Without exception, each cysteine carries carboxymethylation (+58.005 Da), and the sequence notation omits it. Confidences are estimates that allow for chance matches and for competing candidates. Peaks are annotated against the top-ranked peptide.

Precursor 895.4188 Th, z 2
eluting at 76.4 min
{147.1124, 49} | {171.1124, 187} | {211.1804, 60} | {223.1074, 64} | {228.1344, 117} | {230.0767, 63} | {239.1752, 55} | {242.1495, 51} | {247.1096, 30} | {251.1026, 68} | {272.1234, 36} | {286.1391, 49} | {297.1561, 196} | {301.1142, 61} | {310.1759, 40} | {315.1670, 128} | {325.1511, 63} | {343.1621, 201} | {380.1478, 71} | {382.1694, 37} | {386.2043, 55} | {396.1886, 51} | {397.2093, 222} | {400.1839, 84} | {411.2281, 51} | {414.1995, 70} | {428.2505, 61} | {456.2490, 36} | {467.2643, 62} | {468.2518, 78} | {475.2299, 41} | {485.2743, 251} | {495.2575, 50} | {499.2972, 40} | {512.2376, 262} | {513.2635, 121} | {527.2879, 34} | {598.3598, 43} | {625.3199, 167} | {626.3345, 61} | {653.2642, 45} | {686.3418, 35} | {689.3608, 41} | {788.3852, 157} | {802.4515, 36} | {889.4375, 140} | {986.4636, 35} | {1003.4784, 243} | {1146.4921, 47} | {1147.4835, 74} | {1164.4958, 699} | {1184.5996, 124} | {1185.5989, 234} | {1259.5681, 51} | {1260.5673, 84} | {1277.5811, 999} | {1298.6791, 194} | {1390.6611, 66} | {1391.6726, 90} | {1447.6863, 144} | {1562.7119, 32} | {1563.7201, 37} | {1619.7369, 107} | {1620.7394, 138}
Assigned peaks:
147.1124  y1
310.1759  y2
397.2093  y3
512.2376  y4
625.3199  y5
788.3852  y6
889.4375  y7
1003.4784  y8
1164.4958  y9
1277.5811  y10
1390.6611  y11
1447.6863  y12
1562.7119  y13
1619.7369  y14
171.1124  b2
228.1344  b3
343.1621  b4
400.1839  b5
513.2635  b6
986.4636  y8-17
1146.4921  y9-18
1147.4835  y9-17
1259.5681  y10-18
1260.5673  y10-17
325.1511  b4-18
382.1694  b5-18
495.2575  b6-18
315.1670  a4
485.2743  a6
223.1074  int SY-28
230.0767  int GDG
251.1026  int SY
272.1234  int VGD
286.1391  int DGI
1391.6726  y11 M+1
1563.7201  y13 M+1
1620.7394  y14 M+1
Likeliest peptide: AVGDGILCNTYIDSYK
Estimated confidence: 0.99
Monoisotopic mass: 1788.8240 Da | Mass error: -0.5 ppm | Backbone bonds with an ion: 14 of 15 | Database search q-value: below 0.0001 | Protein: Programmed cell death protein 4 (Pdcd4, Q61823) | Residues: 268-283 | Observed mass: 1788.823 Da

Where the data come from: Sample: Mus musculus. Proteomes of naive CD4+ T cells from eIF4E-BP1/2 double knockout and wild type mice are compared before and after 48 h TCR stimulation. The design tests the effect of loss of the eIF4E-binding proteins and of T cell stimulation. Experimental condition: material: CD4+ T cells. Digestion: trypsin. These spectra were measured on Orbitrap Fusion.